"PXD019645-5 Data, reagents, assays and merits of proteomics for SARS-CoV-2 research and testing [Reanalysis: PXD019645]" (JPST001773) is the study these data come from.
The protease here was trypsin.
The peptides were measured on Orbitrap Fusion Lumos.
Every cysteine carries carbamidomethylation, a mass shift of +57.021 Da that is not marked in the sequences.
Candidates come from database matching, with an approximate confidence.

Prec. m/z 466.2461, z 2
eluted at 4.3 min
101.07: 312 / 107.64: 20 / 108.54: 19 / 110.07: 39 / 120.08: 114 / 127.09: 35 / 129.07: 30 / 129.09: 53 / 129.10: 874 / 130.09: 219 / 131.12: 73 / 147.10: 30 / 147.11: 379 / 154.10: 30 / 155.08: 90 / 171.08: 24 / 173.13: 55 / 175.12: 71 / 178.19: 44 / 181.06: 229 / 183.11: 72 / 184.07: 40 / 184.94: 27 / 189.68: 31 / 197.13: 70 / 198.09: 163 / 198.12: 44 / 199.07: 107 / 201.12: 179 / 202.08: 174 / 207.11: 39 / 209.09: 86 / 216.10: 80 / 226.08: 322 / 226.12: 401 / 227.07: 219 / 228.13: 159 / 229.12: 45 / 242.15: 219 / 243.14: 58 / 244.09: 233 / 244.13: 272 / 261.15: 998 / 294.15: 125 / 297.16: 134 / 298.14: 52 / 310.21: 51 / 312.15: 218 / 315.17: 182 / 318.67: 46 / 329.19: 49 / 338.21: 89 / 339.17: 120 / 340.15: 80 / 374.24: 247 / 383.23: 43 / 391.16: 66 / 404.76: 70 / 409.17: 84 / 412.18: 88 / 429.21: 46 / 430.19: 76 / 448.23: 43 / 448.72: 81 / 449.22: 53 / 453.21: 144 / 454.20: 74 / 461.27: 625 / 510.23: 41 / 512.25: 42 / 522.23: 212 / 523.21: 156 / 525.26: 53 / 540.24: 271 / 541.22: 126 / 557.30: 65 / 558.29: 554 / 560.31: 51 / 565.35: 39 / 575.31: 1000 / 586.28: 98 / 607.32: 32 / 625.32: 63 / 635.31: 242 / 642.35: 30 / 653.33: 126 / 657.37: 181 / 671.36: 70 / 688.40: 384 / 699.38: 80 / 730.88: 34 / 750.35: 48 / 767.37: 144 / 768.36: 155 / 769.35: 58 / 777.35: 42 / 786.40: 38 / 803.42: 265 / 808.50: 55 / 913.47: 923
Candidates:
1. QDINSLNK [confident]
Formula: C38H66N12O15; Backbone bonds with an ion: 7 of 7; Precursor neutral mass: 930.478 Da; Order not shown by the fragments: none
What each peak is:
101.07	a1
129.10	y1-18
130.09	y1-17
147.11	y1
173.13	internal SL-28
183.11	internal SL-18
184.07	internal NS-18
201.12	internal SL
202.08	internal NS
216.10	a2
226.08	b2-18
227.07	b2-17
228.13	internal IN
229.12	internal DI
243.14	y2-18
244.09	b2
244.13	y2-17
261.15	y2
297.16	internal INS-18
315.17	internal INS
339.17	b3-18
340.15	b3-17
374.24	y3
429.21	internal NSLN
430.19	internal DINS
453.21	b4-18
454.20	b4-17
461.27	y4
540.24	b5-18
541.22	b5-17
557.30	y5-18
558.29	y5-17
575.31	y5
653.33	b6-18
688.40	y6
767.37	b7-18
786.40	y7-17
803.42	y7